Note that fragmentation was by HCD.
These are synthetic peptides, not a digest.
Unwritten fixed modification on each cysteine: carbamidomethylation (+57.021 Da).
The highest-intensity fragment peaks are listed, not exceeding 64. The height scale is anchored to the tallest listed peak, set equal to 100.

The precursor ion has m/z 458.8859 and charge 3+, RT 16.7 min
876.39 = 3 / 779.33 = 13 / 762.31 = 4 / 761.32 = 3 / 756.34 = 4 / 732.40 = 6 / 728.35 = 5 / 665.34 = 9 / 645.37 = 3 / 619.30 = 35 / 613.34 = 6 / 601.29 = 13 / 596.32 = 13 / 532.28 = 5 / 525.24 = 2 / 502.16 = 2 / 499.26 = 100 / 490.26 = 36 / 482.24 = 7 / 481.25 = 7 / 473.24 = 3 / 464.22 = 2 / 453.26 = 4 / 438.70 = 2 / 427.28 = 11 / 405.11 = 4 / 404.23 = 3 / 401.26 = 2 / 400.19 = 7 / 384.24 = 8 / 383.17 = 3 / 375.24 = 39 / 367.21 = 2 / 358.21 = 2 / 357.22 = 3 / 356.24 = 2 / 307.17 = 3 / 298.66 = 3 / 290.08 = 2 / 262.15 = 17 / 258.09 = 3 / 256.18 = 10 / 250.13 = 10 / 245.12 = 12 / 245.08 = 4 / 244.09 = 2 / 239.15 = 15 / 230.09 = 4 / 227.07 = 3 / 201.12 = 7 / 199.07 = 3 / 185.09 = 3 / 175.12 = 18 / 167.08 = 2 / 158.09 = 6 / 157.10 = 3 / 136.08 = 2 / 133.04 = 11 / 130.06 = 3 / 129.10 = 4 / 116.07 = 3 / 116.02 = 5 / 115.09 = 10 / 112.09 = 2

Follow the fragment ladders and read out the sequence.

Precursor m/z 458.8859, charge 3+, neutral mass 1373.636 Da.

The y series is read from the C-terminus and starts from water plus a proton (19.018):
y1 175.12: +156.10 = R
y2 262.15: +87.03 = S
y3 375.24: +113.09 = L/I
y4 490.26: +115.02 = D
y5 619.30: +129.04 = E
y6 779.33: +160.03 = C(+57.02)
y7 876.39: +97.06 = P
Delta mass, final y ion to intact peptide (MH+): 498.25 = a stretch that the mass alone does not identify

b series, reading in from the N-terminus, initial value a proton (1.007):
b2 256.18: +255.17 = a gap that may be R + V (this step gives no order)
b3 384.24: +128.06 = Q
b4 499.26: +115.02 = D
b5 596.32: +97.06 = P
b6 756.34: +160.02 = C(+57.02)

These singly charged ions give only part of the sequence: {255.17}QDPCEDLSR. Read L as L or I.

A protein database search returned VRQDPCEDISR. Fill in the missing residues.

Gap 255.17 -> VR (255.170)
The peptide's calculated mass is 1373.636 Da.

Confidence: 0.99
Assignments:
112.09  immonium R-NH3
133.04  immonium C(cam)
158.09  y1-NH3
175.12  y1
201.12  internal-IS
227.07  internal-ED-H2O
230.09  internal-PC-CO
239.15  b2-NH3
244.09  internal-QD
245.08  internal-ED
245.12  y2-NH3
250.13  b4²⁺
256.18  b2
258.09  internal-PC
262.15  y2
290.08  internal-CE
298.66  b5²⁺
356.24  a3
357.22  y3-H2O
358.21  y3-NH3
367.21  b3-NH3
375.24  y3
384.24  b3
400.19  internal-RQD
405.11  internal-CED
438.70  y7²⁺
473.24  y4-NH3
481.25  b4-H2O
482.24  b4-NH3
490.26  y4
499.26  b4
502.16  internal-DPCE
596.32  b5
601.29  y5-H2O
619.30  y5
728.35  a6
756.34  b6
761.32  y6-H2O
762.31  y6-NH3
779.33  y6
876.39  y7